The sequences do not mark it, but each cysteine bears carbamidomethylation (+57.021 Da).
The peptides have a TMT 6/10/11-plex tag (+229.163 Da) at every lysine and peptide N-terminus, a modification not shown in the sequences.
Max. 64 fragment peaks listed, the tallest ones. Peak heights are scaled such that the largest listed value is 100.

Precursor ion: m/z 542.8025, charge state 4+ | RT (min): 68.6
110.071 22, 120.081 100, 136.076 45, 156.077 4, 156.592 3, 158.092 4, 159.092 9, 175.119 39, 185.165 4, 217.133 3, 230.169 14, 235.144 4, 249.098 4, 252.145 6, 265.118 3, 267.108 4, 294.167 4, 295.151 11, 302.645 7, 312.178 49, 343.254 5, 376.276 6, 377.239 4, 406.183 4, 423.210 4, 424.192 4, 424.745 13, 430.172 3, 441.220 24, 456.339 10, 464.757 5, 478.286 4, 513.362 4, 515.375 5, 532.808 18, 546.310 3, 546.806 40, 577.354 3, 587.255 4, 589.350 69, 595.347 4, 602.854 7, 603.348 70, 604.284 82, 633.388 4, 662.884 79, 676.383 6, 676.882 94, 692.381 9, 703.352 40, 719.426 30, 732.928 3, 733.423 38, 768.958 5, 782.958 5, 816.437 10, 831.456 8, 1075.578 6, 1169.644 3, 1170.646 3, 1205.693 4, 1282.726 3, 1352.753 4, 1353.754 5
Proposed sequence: FTVDRPFLFLVYEHR
Chance of being right: 99%
Competing matches: none
Modifications: only the fixed ones
Calculated mass: 2167.1781 Da
Precursor neutral mass: 2167.181 Da
What each peak is: immonium F = 120.081; b9 2+ = 676.882; y4 = 604.284; b8 2+ = 603.348; y2 = 312.178; immonium Y = 136.076; b7 2+ = 546.806; y5 = 703.352; y1 = 175.119; b10 2+ = 733.423; y3 = 441.220; immonium H = 110.071; tag ion = 230.169; b5 2+ = 424.745; y2-NH3 = 295.151; y6 = 816.437; b4 = 692.381; b5-NH3 = 831.456; y4 2+ = 302.645; b7-NH3 = 1075.578; b11 2+ = 782.958; b6-NH3 2+ = 464.757; b9 13C = 1353.754; y3-NH3 = 424.192; int EH = 267.108; y1-NH3 = 158.092; y4-NH3 = 587.255; b2 = 478.286; b8 = 1205.693; b1 = 377.239; int EH-H2O = 249.098; y3-H2O = 423.210; b9 = 1352.753; y2-H2O = 294.167; b3 = 577.354; y2 2+ = 156.592; int YEH = 430.172

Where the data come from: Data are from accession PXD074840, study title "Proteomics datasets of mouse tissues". The sample derives from Mus musculus. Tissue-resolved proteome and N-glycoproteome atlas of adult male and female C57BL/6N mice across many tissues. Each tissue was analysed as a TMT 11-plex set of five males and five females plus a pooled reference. Sample details: strain: C57BL/6N; sex: male and female mixed in TMT set. The enzyme used for digestion was trypsin. The mass spectrometer used was Orbitrap Exploris 240, with HCD as the fragmentation method.